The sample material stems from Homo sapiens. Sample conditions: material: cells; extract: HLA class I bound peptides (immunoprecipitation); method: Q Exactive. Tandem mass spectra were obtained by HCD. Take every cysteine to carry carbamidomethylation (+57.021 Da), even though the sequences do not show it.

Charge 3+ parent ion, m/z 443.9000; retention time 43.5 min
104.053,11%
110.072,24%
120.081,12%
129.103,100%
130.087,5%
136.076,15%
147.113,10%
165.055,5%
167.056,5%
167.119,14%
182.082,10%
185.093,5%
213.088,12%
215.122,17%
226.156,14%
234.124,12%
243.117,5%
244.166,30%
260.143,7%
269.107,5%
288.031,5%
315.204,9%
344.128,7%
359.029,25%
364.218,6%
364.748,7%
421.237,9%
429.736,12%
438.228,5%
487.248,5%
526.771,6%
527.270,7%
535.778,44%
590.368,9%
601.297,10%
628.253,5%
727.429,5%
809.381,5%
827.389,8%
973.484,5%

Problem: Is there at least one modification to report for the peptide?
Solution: None.

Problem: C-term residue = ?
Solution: Lysine (K).

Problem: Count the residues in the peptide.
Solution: Length: 11 residues.

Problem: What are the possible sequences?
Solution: KMPDMHFKAPK, confident

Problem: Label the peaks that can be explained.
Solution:
m/z 129.103: y1-H2O
m/z 535.778: y9 2+
m/z 244.166: y2
m/z 110.072: imm. H
m/z 226.156: y2-H2O
m/z 120.081: imm. F
m/z 213.088: internal PD
m/z 429.736: y7 2+
m/z 104.053: imm. M
m/z 147.113: y1
m/z 601.297: y10 2+
m/z 590.368: y5
m/z 315.204: y3
m/z 260.143: b2
m/z 527.270: y9-NH3 2+
m/z 344.128: internal MPD
m/z 526.771: y9-H2O 2+
m/z 364.218: y6 2+
m/z 438.228: precursor-NH3 3+
m/z 628.253: internal PDMHF
m/z 130.087: y1-NH3
m/z 243.117: b2-NH3
m/z 269.107: internal MH
m/z 487.248: y8 2+
m/z 727.429: y6
m/z 185.093: internal PD-CO

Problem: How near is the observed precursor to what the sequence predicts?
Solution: m/z (calc) = 443.8984; error = +3.6 ppm.

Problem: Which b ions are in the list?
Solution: b2.

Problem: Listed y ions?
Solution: y1, y2, y3, y5, y6, y7, y8, y9 and y10.